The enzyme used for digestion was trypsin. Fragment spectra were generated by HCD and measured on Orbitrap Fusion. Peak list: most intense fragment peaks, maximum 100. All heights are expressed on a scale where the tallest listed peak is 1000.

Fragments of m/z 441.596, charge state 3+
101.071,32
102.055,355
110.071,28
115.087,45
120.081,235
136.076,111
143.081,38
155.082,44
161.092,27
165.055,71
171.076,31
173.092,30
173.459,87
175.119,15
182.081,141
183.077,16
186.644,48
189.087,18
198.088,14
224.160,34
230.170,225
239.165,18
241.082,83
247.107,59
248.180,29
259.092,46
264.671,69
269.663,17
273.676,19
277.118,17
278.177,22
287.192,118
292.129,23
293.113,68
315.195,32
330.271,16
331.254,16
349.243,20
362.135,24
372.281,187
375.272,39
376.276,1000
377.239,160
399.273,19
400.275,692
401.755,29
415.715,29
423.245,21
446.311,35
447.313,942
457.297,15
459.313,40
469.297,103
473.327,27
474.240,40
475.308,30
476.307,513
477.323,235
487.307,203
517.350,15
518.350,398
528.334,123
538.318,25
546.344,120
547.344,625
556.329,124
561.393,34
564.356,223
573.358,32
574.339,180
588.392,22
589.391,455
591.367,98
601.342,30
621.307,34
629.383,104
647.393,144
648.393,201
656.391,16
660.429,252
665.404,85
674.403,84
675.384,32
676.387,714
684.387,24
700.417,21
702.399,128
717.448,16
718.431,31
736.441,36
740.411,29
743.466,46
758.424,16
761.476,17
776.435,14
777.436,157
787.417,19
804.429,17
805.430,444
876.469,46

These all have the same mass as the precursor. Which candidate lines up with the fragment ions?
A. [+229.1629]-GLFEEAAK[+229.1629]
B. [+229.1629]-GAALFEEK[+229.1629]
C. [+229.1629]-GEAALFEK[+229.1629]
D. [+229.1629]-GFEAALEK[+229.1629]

A
Number of matched b and y ions: 12 for A, 2 for B, 2 for C and 2 for D.

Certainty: 0.99
Annotated peaks:
- Imm-E, 102.055
- int AA-CO, 115.087
- Imm-F, 120.081
- int AA, 143.081
- y2^2, 224.160
- cleaved tag, 230.170
- int EE-H2O, 241.082
- int EE, 259.092
- int FE, 277.118
- b1, 287.192
- y4-H2O^2, 315.195
- a2, 372.281
- y1, 376.276
- b2, 400.275
- y2, 447.313
- y3, 518.350
- b3, 547.344
- y4-H2O, 629.383
- y4, 647.393
- a4, 648.393
- b4, 676.387
- y5-H2O, 758.424
- y5, 776.435
- a5, 777.436
- b5-H2O, 787.417
- b5, 805.430
- b6, 876.469